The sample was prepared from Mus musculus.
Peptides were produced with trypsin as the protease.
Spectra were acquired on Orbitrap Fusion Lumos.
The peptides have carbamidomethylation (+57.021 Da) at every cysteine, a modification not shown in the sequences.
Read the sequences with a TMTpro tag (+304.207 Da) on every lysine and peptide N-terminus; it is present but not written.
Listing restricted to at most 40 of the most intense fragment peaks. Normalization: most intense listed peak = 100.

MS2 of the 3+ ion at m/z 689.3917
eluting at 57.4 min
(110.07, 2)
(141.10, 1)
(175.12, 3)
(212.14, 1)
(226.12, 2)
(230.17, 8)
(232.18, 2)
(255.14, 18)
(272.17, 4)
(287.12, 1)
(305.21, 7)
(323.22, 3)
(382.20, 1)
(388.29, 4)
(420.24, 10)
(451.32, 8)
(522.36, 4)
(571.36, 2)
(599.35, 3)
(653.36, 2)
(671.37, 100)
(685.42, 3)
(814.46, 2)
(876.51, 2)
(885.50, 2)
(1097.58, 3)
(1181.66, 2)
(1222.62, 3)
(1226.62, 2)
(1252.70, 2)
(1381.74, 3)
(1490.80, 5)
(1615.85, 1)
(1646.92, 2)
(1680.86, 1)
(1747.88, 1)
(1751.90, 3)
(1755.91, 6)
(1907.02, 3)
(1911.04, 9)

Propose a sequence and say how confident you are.
N[Deamidated]KEEAAEYAK (very high, 99%)

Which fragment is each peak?
451.32 y1; 522.36 y2; 685.42 y3; 814.46 y4; 885.50 y5; 1646.92 y9; 420.24 b1; 1181.66 b5; 1252.70 b6; 1381.74 b7; 1615.85 b9; 305.21 intact tag

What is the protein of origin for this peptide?
Small ribosomal subunit protein eS6 (Rps6, P62754), residues 202 to 211.

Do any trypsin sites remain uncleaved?
Missed sites: 1, after K2.

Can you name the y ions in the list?
y1, y2, y3, y4, y5 and y9.

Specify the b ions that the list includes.
b1, b5, b6, b7 and b9.